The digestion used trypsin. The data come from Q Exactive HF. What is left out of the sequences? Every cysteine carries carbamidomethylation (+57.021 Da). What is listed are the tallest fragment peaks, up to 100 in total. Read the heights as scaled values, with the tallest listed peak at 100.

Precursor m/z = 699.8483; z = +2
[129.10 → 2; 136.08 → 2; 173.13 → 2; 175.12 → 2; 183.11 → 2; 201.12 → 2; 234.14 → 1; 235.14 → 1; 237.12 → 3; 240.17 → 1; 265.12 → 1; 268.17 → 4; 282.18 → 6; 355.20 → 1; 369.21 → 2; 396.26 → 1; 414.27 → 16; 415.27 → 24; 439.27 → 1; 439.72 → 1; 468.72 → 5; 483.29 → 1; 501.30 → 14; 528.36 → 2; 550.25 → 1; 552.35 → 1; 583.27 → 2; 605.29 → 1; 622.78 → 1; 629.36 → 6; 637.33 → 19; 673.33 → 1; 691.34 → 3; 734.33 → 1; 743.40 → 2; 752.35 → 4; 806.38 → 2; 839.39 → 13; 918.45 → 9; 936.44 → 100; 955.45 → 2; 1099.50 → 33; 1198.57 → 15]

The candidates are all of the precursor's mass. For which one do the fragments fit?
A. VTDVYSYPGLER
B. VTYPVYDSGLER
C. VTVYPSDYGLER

Option C. Matched fragment ions of the b and y series: 3 for A, 4 for B and 9 for C.

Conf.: 0.99
Ion assignments: 136.08: Imm-Y | 173.13: a2 | 175.12: y1 | 183.11: b2-H2O | 201.12: b2 | 282.18: b3-H2O | 468.72: y8 2+ | 637.33: y5 | 691.34: precursor-NH3 2+ | 752.35: y6 | 839.39: y7 | 936.44: y8 | 1099.50: y9 | 1198.57: y10